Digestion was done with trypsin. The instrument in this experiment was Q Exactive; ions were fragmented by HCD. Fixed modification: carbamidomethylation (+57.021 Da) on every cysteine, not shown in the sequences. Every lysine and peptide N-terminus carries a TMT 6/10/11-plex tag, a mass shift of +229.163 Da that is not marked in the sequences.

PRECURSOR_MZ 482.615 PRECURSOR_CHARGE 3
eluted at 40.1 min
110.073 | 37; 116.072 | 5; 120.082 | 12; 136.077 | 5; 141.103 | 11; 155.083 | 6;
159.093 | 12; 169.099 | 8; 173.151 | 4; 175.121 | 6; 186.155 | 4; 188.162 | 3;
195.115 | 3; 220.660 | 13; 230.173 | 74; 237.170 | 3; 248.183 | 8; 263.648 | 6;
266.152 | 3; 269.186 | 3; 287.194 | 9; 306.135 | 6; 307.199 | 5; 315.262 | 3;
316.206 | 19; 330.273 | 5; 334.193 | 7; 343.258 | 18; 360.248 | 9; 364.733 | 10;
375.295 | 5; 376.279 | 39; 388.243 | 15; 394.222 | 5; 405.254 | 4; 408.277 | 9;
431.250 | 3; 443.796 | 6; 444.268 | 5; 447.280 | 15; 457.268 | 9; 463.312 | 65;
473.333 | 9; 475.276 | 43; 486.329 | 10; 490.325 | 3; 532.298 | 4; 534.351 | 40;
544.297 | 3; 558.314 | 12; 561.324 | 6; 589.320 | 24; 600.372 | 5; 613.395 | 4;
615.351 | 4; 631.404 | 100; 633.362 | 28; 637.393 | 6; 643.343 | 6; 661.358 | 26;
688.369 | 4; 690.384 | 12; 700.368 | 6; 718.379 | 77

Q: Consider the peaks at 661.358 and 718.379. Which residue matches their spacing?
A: Gap 57.021: glycine (G), residue mass 57.021.

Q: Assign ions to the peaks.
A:
141.10 int PA-CO
155.08 int GP
159.09 immonium W
169.10 int PA
195.12 int PP
230.17 intact tag
266.15 int PPA
287.19 b1+
307.20 y4-H2O++
316.21 y4++
360.25 a2+
364.73 y5++
376.28 y1+
388.24 b2+
447.28 a3+
457.27 b3-H2O+
463.31 y2+
475.28 b3+
534.35 y3+
613.40 y4-H2O+
631.40 y4+
633.36 a4+
643.34 b4-H2O+
661.36 b4+
690.38 a5+
700.37 b5-H2O+
718.38 b5+

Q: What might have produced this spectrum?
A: GTSWGPPASK [confident, 99%]

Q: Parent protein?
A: Tenascin XB (Tnxb, A0A5F8MPH8, Mus musculus), residues 812 to 821 (not unique: other genes encoding it, 1).

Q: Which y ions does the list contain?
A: y1, y2, y3, y4 and y5.